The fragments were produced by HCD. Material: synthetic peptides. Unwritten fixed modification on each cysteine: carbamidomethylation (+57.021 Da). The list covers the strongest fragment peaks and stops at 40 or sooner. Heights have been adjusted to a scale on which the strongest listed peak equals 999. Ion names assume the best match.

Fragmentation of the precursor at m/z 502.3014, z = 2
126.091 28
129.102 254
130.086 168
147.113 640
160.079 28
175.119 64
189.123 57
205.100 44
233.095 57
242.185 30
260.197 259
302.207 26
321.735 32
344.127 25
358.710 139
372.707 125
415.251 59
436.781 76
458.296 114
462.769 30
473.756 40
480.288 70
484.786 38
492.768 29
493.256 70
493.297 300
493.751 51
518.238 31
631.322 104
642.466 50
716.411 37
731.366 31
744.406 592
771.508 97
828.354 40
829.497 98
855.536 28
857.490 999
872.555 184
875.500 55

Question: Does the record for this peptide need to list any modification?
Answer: Negative.

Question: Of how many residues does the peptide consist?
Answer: It has 8 residues.

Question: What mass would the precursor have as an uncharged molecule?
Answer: 1002.588 Da, where the mass equals 2 times (m/z − 1.00728).

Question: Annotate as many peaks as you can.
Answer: y1 +K (147.11); y2 +I (260.20); y5 +RLL (642.47); y5++ (321.74); y6 +E (771.51); y7 +T (872.56); y7++ (436.78); b2 +MT (233.10); b4 +ER (518.24); b5 +L (631.32); b6 +L (744.41); b6++ (372.71); b7 +I (857.49); y1-H2O (129.10); y1-NH3 (130.09); y2-H2O (242.19); y7-NH3 (855.54); b3-H2O (344.13); a2 (205.10); a6 (716.41); a7 (829.50); prec-H2O++ (493.30)

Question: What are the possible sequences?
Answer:
1. MTERLLIK (prob. 99%)

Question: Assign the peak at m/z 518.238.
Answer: The ion b4 accounts for m/z 518.238: the first 4 residues (MTER), charge 1+.

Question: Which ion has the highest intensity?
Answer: m/z 857.490 represents b7, namely the first 7 residues (MTERLLI), charge 1+.